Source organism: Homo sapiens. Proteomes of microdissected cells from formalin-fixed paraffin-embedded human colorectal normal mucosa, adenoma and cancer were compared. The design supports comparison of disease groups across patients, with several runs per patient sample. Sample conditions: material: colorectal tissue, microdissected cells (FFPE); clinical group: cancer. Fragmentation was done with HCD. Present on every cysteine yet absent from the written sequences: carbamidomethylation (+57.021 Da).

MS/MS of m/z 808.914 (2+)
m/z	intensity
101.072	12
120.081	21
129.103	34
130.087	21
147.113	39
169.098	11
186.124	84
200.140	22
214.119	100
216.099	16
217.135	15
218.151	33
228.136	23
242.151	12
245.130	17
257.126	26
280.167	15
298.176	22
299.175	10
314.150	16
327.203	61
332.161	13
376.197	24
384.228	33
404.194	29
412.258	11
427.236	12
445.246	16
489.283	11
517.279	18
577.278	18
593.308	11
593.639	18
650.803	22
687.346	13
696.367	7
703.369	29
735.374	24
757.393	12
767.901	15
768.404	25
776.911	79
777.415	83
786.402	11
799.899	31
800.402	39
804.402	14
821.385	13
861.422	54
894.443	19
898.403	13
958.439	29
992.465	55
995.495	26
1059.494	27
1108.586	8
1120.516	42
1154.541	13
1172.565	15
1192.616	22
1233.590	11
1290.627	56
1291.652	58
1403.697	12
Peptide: NVIGLQMGTNRGASQA
Estimated probability: 0.90
Chemical formula: C65H113N23O23S; Calculated mass: 1615.8100 Da; Intensity explained: 38%; Bond coverage: 7 of 15; Protein match: Transgelin-2 (TAGLN2, P37802); Taxon: Homo sapiens; Stretches of unproven order: N1-V2, T9-A16
Matched peaks:
804.40,y8
861.42,y9
992.47,y10
1120.52,y11
1233.59,y12
1290.63,y13
1403.70,y14
214.12,b2
327.20,b3
384.23,b4
186.12,a2
799.90,precursor-H2O²⁺
800.40,precursor-NH3²⁺
216.10,internal GAS
299.18,internal GLQ
412.26,internal IGLQ
101.07,imm. Q
Looks chimeric with: FPSLLTHNENM[Oxidation]VAK, 2+, precursor 808.91. Ions: y1 147.11, y2 218.15, b2 245.13, b3 332.16, b4 445.25, y7 821.39, y8 958.44, y9 1059.49